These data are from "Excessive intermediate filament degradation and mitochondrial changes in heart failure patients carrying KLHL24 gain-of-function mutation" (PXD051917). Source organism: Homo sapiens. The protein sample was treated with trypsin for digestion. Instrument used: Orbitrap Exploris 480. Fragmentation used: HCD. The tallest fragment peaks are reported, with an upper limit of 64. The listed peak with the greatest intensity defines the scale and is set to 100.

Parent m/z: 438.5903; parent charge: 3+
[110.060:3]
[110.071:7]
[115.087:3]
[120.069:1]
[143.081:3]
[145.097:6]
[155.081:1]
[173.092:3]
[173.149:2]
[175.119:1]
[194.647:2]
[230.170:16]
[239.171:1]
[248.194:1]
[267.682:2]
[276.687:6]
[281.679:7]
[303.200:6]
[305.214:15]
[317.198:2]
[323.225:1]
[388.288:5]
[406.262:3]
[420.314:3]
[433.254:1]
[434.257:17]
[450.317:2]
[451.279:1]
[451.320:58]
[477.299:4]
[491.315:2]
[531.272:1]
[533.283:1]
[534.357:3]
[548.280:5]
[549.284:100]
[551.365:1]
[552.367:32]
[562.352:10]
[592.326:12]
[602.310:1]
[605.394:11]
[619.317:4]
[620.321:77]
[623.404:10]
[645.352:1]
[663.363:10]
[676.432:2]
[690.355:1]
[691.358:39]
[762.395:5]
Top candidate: [TMTpro]-EDAAATK[TMTpro]
ID confidence: very strong
Formula: C44[13C]14H98N10[15N]4O19 | Theoretical neutral mass: 1312.7484 Da | Mass error: +0.5 ppm | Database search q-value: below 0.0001 | Source protein: Kinectin (KTN1, Q86UP2) | Residues: 346-352 | Taxon: Homo sapiens | Observed mass: 1312.749 Da | Order not shown by the fragments: none
Labelled peaks:
[110.060:3] [?]
[110.071:7] [?]
[115.087:3] [int AA-CO]
[120.069:1] [?]
[143.081:3] [int AA]
[145.097:6] [int AT-CO]
[155.081:1] [int AT-H2O]
[173.092:3] [int AT]
[173.149:2] [?]
[175.119:1] [?]
[194.647:2] [?]
[230.170:16] [?]
[239.171:1] [?]
[248.194:1] [?]
[267.682:2] [y2-H2O++]
[276.687:6] [y2++]
[281.679:7] [?]
[303.200:6] [y3-H2O++]
[305.214:15] [intact tag]
[317.198:2] [?]
[323.225:1] [?]
[388.288:5] [?]
[406.262:3] [a1+]
[420.314:3] [?]
[433.254:1] [?]
[434.257:17] [b1+]
[450.317:2] [?]
[451.279:1] [?]
[451.320:58] [y1+]
[477.299:4] [?]
[491.315:2] [?]
[531.272:1] [b2-H2O+]
[533.283:1] [?]
[534.357:3] [y2-H2O+]
[548.280:5] [?]
[549.284:100] [b2+]
[551.365:1] [?]
[552.367:32] [y2+]
[562.352:10] [?]
[592.326:12] [a3+]
[602.310:1] [b3-H2O+]
[605.394:11] [y3-H2O+]
[619.317:4] [?]
[620.321:77] [b3+]
[623.404:10] [y3+]
[645.352:1] [?]
[663.363:10] [a4+]
[676.432:2] [y4-H2O+]
[690.355:1] [?]
[691.358:39] [b4+]
[762.395:5] [b5+]